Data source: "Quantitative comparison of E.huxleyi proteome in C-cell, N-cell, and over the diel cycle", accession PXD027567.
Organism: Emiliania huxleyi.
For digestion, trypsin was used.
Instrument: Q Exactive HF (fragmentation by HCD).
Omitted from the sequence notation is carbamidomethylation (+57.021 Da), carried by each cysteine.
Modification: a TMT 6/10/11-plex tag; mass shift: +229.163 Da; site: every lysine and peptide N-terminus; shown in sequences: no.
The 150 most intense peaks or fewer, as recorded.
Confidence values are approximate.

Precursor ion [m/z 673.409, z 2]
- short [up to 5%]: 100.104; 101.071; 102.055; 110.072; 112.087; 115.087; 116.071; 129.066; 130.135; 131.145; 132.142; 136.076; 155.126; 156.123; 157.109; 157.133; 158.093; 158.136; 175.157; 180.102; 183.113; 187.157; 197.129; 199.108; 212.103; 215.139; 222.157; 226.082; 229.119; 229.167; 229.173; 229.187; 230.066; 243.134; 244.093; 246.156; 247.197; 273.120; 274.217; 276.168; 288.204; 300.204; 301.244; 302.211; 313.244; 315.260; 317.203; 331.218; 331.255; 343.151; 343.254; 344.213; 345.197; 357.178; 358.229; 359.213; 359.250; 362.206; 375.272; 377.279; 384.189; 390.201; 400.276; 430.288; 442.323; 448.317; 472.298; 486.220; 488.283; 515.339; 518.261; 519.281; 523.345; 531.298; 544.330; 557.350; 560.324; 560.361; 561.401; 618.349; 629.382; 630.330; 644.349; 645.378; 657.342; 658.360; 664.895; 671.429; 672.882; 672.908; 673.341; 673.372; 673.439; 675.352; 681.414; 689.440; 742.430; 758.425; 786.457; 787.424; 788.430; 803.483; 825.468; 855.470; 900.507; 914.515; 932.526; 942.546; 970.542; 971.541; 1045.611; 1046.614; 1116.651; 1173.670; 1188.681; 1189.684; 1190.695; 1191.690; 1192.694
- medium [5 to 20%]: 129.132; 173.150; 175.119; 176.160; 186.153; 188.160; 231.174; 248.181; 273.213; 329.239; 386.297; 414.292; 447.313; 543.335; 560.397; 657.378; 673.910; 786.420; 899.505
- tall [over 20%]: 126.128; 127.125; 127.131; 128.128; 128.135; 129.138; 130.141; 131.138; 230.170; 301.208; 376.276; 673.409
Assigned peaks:
y1	376.276
y2	447.313
y3	560.397
y4	689.440
y5	803.483
y6	932.526
y7	1045.611
b1	301.208
b2	414.292
b3	543.335
b4	657.378
b5	786.420
b6	899.505
b7	970.542
y1-NH3	359.250
y2-NH3	430.288
y4-H2O	671.429
y5-NH3	786.457
y6-H2O	914.515
a1	273.213
a2	386.297
a3	515.339
a4	629.382
a5	758.425
a7	942.546
precursor-NH3++	664.895
precursor++	673.409
int. LEN	357.178
int. LENE	486.220
immonium E	102.055
cleaved tag	230.170
reporter	126.128
reporter	127.125
reporter	127.131
reporter	128.128
reporter	128.135
reporter	129.132
reporter	129.138
reporter	130.135
reporter	130.141
reporter	131.138
reporter	131.145
reporter iso1	132.142
cleaved tag iso1	231.174
a1 iso1	274.217
b1 iso1	302.211
y1 iso1	377.279
y2 iso1	448.317
y3 iso1	561.401
precursor++ iso1	673.910
b5 iso1	787.424
b6 iso1	900.507
b7 iso1	971.541
y7 iso1	1046.614
Proposed peptides:
#1 ALENELAK (confidence 99%)
Modifications: only the fixed ones; Molecular formula: C54[13C]8H106N12[15N]2O18; Share of listed intensity explained: 80%; Bonds covered: 7 of 7; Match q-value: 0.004; Precursor neutral mass: 1344.803 Da; Termini: one end was not made by the enzyme; Residues the ladder does not order: none